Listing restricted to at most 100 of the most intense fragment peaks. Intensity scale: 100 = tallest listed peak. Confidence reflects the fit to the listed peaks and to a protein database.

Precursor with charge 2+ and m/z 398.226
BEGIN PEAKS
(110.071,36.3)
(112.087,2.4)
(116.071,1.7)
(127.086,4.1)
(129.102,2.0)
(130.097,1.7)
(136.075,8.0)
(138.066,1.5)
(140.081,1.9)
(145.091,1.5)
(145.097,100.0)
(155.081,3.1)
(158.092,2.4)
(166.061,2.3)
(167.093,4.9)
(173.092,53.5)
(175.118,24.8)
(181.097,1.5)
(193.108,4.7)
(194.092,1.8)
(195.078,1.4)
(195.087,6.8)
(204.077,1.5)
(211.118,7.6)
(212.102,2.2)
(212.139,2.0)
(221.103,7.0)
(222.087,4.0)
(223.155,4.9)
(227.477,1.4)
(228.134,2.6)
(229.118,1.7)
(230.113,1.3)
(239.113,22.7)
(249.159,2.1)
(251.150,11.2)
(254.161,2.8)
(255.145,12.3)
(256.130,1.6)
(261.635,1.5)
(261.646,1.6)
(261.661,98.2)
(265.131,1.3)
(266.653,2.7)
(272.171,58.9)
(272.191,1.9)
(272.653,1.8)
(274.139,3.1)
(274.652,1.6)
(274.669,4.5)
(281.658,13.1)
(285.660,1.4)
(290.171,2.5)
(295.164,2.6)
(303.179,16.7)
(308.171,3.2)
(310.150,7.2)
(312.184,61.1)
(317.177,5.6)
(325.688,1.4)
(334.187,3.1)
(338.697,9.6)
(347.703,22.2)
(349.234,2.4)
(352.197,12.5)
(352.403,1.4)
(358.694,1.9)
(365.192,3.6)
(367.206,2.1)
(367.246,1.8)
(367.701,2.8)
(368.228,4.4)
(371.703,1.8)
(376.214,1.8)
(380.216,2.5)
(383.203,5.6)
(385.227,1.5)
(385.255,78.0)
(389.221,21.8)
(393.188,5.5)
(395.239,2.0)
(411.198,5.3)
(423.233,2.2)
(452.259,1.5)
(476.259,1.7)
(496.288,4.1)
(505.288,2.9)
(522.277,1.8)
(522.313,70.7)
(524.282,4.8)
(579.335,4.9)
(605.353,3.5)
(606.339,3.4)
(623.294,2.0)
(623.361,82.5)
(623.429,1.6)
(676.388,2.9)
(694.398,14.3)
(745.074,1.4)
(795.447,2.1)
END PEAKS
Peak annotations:
110.07 imm(H)
112.09 imm(R-NH3)
145.10 a2
155.08 b2-H2O
158.09 y1-NH3
173.09 b2
175.12 y1
211.12 internal TH-CO
221.10 internal TH-H2O
223.16 internal HL-CO
239.11 internal TH
251.15 internal HL
254.16 y2-H2O
255.15 y2-NH3
256.13 b3-H2O
261.66 y4 2+
272.17 y2
274.14 b3
303.18 y5-H2O 2+
310.15 internal ATH
312.18 y5 2+
334.19 internal THL-H2O
338.70 y6-H2O 2+
347.70 y6 2+
352.20 internal THL
367.25 y3-H2O
368.23 y3-NH3
383.20 a4
385.26 y3
389.22 precursor-H2O 2+
393.19 b4-H2O
411.20 b4
423.23 internal ATHL
496.29 a5
505.29 y4-NH3
522.31 y4
524.28 b5
605.35 y5-H2O
606.34 y5-NH3
623.36 y5
676.39 y6-H2O
694.40 y6
795.45 precursor
Hits:
1) TATHLPR: 99%
PTMs: none
Calculated monoisotopic mass: 794.4399 Da
Backbone bonds with an ion: 6 of 6
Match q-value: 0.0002
Precursor neutral mass: 794.437 Da
Termini: one end was not made by the enzyme

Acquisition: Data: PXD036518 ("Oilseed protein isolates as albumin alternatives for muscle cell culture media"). Alkaline extraction (pH 12.5), acid precipitation (pH 4.5), resolubilization at pH 7.2, 3 kDa ultrafiltration; DTT/IAA, S-trap trypsin digestion; nanoLC C18 100-min gradient, Orbitrap Exploris 480 DDA. Sample details: organism: Brassica napus; material: rapeseed protein isolate; extract: alkaline extraction, acid precipitation, soluble at pH 7.2, ultrafiltration 3 kDa. The peptides come from proteins digested with trypsin. Recorded with HCD fragmentation (instrument: Orbitrap Exploris 480).